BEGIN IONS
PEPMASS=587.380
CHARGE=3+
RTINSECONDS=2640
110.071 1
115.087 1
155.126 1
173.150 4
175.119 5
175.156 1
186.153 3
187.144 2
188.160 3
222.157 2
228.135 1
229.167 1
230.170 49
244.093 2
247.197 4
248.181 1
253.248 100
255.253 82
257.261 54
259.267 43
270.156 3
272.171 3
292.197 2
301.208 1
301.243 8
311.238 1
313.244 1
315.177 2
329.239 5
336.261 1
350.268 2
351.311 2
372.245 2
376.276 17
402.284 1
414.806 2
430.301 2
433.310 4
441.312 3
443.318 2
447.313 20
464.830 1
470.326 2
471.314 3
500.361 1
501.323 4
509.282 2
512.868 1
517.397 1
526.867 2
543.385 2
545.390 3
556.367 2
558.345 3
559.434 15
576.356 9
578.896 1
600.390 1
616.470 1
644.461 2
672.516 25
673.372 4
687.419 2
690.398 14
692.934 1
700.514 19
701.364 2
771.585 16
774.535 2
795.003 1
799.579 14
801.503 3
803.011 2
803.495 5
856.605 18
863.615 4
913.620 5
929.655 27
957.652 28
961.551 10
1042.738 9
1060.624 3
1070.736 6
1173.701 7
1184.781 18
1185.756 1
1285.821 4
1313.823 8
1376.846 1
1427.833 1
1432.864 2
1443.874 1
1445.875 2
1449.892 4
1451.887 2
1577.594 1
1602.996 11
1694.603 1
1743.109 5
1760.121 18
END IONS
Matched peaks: 230.170 -> whole tag, 376.276 -> y1, 447.313 -> y2, 470.326 -> b5-H2O 2+, 526.867 -> b6-H2O 2+, 558.345 -> y3-H2O, 559.434 -> a1, 576.356 -> y3, 672.516 -> a2, 673.372 -> y4-NH3, 690.398 -> y4, 692.934 -> b9 2+, 700.514 -> b2, 771.585 -> a3, 799.579 -> b3, 856.605 -> b4, 929.655 -> a5, 957.652 -> b5, 961.551 -> y7, 1042.738 -> a6, 1060.624 -> y8, 1070.736 -> b6, 1173.701 -> y9, 1184.781 -> b7, 1285.821 -> a8, 1313.823 -> b8, 1760.121 -> p
Matches:
* (+229.16)-K(+229.16)IVGTLNEAK(+229.16) [0.99]
Bonds covered: 9 of 9

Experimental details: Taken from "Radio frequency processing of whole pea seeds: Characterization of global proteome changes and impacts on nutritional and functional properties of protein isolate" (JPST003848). The sample originates from Lathyrus oleraceus subsp. oleraceus. Conditions of this sample: material: seed protein isolate. Protease: trypsin. Acquisition was done on Q Exactive.